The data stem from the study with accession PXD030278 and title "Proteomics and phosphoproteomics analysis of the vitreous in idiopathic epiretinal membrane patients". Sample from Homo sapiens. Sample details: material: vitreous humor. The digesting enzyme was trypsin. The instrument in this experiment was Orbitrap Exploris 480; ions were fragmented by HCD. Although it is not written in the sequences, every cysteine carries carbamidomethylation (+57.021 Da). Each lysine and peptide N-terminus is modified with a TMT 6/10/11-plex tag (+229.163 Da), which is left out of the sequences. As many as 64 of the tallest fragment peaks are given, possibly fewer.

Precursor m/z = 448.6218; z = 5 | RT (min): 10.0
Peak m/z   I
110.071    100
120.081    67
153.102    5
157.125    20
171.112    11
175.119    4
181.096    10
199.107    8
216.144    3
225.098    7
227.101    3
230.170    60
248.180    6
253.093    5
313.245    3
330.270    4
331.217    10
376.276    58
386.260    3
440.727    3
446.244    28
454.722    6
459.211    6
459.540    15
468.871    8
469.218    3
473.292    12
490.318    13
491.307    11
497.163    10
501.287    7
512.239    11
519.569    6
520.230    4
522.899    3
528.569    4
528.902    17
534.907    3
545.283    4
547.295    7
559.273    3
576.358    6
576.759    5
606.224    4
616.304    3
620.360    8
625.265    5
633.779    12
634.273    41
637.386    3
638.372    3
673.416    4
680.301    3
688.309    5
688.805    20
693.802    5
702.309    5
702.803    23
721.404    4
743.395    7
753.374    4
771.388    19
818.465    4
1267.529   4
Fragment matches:
110.071: Imm-H
120.081: Imm-F
171.112: int(PT-CO)
181.096: int(PT-H2O)
199.107: int(PT)
225.098: int(SH)
230.170: intact tag
253.093: int(HD)
331.217: b1
376.276: y1
446.244: b2
454.722: b6^2+
468.871: b10^3+
473.292: y2-NH3
490.318: y2
497.163: int(HDQ(deam)D)
512.239: b7^2+
534.907: b12^3+
547.295: b3
576.759: b8^2+
620.360: y3-NH3
625.265: b9-H2O^2+
634.273: b9^2+
637.386: y3
693.802: b10-H2O^2+
702.803: b10^2+
721.404: y4-NH3
753.374: b5-H2O
771.388: b5
818.465: y5-NH3
1267.529: b9
ID: TDTSHHDQ(deam)DHPTFNK
Match probability: 98%
Close rivals: nothing close
Modifications: deamidation on Q8
Calculated mass: 2238.0707 Da
Precursor error: +0.8 ppm
Intensity explained: 73%
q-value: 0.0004
Source protein: Alpha-1-antitrypsin (SERPINA1, P01009)
Residues: 35-49
Species: Homo sapiens
Measured neutral mass: 2238.073 Da